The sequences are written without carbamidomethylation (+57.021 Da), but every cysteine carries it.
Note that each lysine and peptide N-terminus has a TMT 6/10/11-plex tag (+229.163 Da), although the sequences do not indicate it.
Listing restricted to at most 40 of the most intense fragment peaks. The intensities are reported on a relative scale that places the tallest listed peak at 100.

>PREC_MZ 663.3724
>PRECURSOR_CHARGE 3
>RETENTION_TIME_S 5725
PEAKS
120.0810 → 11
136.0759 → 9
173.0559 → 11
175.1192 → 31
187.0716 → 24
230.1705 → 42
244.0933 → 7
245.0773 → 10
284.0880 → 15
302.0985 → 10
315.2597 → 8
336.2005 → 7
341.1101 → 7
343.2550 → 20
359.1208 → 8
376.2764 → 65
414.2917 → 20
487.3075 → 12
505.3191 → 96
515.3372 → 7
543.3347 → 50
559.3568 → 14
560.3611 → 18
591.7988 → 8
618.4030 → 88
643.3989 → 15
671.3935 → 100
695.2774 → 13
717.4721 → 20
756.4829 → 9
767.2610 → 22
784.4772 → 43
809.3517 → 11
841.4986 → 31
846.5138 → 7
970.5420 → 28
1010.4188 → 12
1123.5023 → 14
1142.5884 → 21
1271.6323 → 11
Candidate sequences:
1. IAEQLGEGDEVIEK | 0.99
Mods: only the fixed ones
Monoisotopic mass: 1987.0879 Da
Matched intensity: 82%
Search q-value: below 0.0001
From protein: Phosphomannomutase 1 (Pmm1, O35621)
Species: Mus musculus
Ions assigned:
- b4, 671.39
- y2, 505.32
- y3, 618.40
- y1, 376.28
- b3, 543.33
- b5, 784.48
- intact tag, 230.17
- b6, 841.50
- b7, 970.54
- GE internal, 187.07
- b9, 1142.59
- b2, 414.29
- b1, 343.26
- y4, 717.47
- a4, 643.40
- EGD-H2O internal, 284.09
- y2-H2O, 487.31
- b10, 1271.63
- GD internal, 173.06
- DE internal, 245.08
- EGD internal, 302.10
- a5, 756.48
- a1, 315.26
- GEGD internal, 359.12
- a3, 515.34
- GEG internal, 244.09
- y5, 846.51

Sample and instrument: The sample under study is from Mus musculus. Recorded for this sample: material: spinal cord, Triton X-100 insoluble fraction; extract: 0.5% Triton X-100 insoluble fraction. The proteins were cleaved with trypsin. The data come from Orbitrap Fusion Lumos.